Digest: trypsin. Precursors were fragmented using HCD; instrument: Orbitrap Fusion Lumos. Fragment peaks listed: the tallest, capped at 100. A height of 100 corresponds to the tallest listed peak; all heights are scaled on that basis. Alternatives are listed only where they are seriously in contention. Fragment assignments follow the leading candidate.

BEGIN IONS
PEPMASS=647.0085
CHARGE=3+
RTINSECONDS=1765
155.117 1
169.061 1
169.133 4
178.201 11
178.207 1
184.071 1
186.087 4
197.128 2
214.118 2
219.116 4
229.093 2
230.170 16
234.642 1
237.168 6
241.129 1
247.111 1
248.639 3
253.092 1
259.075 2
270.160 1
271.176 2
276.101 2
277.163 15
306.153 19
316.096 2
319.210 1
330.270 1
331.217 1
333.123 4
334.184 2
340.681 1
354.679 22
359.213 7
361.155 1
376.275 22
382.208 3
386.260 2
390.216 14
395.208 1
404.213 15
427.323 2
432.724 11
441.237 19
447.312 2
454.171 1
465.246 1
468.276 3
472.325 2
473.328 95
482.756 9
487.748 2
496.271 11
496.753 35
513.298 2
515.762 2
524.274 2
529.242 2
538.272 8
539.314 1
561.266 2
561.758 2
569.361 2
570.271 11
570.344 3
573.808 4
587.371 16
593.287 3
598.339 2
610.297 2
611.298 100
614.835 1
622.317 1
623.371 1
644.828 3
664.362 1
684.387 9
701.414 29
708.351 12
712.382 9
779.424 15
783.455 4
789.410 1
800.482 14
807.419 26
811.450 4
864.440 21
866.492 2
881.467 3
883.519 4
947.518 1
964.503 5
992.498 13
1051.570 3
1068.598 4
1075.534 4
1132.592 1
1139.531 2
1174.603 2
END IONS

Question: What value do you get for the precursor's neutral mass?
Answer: The expression (m/z − 1.00728) × 3 evaluates to 1938.004 Da.

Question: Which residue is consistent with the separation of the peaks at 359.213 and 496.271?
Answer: For a gap of 137.058, the match is histidine (H), with residue mass 137.059.

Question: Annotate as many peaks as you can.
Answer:
376.28  y1
473.33  y2
237.17  y2 2+
587.37  y3
701.41  y4
800.48  y5
947.52  y6
1132.59  y8
359.21  b1
496.27  b2
248.64  b2 2+
611.30  b3
306.15  b3 2+
708.35  b4
354.68  b4 2+
807.42  b5
404.21  b5 2+
864.44  b6
432.72  b6 2+
992.50  b7
496.75  b7 2+
1139.53  b8
570.27  b8 2+
569.36  y3-H2O
570.34  y3-NH3
684.39  y4-NH3
783.46  y5-NH3
883.52  y6-CH4SO
1068.60  y8-CH4SO
593.29  b3-H2O
789.41  b5-H2O
395.21  b5-H2O 2+
487.75  b7-H2O 2+
1075.53  b8-CH4SO
561.27  b8-H2O 2+
561.76  b8-NH3 2+
1174.60  b9-CH4SO
331.22  a1
468.28  a2
779.42  a5
964.50  a7
169.13  int. PV-CO
186.09  int. GQ
197.13  int. PV
214.12  int. VN
219.12  int. M[Oxidation]V-CO
229.09  int. NN
247.11  int. M[Oxidation]V
253.09  int. HD
276.10  int. QM[Oxidation]
333.12  int. GQM[Oxidation]
361.16  int. M[Oxidation]VN
382.21  int. PVGQ
529.24  int. PVGQM[Oxidation]
230.17  tag ion

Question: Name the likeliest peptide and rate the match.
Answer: [TMT6plex]-EHDPVGQM[Oxidation]VNNPK[TMT6plex] (0.99)

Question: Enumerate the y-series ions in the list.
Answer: y1, y2, y3, y4, y5, y6 and y8.

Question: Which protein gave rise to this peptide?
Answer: Exportin-2 (Cse1l, Q9ERK4), residues 913 to 925.

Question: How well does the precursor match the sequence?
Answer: The m/z calculates to 647.0084, so the error is +0.1 ppm.

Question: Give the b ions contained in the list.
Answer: b1, b2, b3, b4, b5, b6, b7 and b8.